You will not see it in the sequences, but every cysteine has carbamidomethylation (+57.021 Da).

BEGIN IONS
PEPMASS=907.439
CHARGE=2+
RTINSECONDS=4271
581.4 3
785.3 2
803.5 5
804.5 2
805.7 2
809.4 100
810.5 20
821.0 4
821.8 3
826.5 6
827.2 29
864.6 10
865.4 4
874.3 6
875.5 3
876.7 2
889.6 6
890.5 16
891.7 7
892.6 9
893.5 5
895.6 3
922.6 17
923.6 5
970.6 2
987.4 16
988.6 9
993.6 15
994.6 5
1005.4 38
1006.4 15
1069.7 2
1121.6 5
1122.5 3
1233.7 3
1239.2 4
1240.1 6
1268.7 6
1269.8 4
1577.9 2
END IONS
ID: ISDTEFQALPMDLDGR(+6.02)
Confidence: fairly high, 90%
PTMs: a heavy SILAC label on R16 | Formula: C71[13C]6H122N20O28S | Share of listed intensity explained: 72% | Bonds covered: 6 of 15 | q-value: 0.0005 | Protein: Integrin alpha-7 (Itga7, Q61738) | Residues: 702-717 | Taxon: Mus musculus | Neutral mass: 1812.863 Da
Ions assigned: 581.4 = y5 | 803.5 = b7-H2O | 809.4 = y7 | 810.5 = y7 isotope | 864.6 = a8 | 874.3 = b8-H2O | 892.6 = b8 | 893.5 = b8 isotope | 922.6 = y8 | 923.6 = y8 isotope | 987.4 = b9-H2O | 993.6 = y9 | 994.6 = y9 isotope | 1005.4 = b9 | 1006.4 = b9 isotope | 1121.6 = y10 | 1122.5 = y10 isotope | 1233.7 = b11 | 1268.7 = y11 | 1269.8 = y11 isotope

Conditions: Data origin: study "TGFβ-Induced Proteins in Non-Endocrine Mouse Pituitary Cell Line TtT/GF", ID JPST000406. Taxon: Mus musculus. Conditions of this sample: strain: TtT/GF; material: cultured cells; silac mix: vehicle (light) and TGFβ (heavy); fraction: fraction 1. Digestion of the proteins employed trypsin. Data were collected on LTQ Orbitrap. Fragment masses are of low resolution, good to about 0.5 m/z.